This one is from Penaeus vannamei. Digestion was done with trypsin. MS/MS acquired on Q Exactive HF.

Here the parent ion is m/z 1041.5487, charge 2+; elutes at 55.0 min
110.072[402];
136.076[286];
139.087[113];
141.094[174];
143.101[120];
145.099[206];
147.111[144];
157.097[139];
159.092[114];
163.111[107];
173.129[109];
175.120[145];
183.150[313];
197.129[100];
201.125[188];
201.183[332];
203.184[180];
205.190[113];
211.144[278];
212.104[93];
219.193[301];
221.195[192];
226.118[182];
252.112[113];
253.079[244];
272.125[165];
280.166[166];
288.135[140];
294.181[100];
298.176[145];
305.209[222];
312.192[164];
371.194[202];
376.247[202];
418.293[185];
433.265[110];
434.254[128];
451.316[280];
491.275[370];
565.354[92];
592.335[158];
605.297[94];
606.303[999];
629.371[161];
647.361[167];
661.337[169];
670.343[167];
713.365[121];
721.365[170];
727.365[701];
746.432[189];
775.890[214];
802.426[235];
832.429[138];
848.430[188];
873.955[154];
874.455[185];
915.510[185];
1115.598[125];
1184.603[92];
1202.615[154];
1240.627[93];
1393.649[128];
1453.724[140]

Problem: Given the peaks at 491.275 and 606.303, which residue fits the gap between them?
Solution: The observed gap, 115.028, agrees with the residue mass of aspartate (D), 115.027.

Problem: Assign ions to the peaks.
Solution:
110.072  imm. H
159.092  imm. W
294.181  int(PLT-H2O)
312.192  int(PLT)
376.247  b1
491.275  b2
606.303  b3
629.371  y5
661.337  b10-H2O++
670.343  b10++
727.365  b11++
775.890  b12++
802.426  b5
832.429  b13++
873.955  b14-H2O++
874.455  b14-NH3++
915.510  b6
1115.598  b8
1184.603  b9-H2O
1202.615  b9
1453.724  b11

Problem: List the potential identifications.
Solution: [+304.2054]-ADDPVIAESHNPLTWL, firm

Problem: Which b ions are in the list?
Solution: b1, b2, b3, b5, b6, b8, b9, b10, b11, b12 and b13.

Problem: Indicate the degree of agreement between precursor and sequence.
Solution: That is an error of +4.4 ppm, since the calculated m/z is 1041.5441.

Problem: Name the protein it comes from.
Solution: Putative vascular endothelial growth factor receptor 1 isoform X3 (C7M84_005398, A0A3R7QEA9), residues 342 to 357.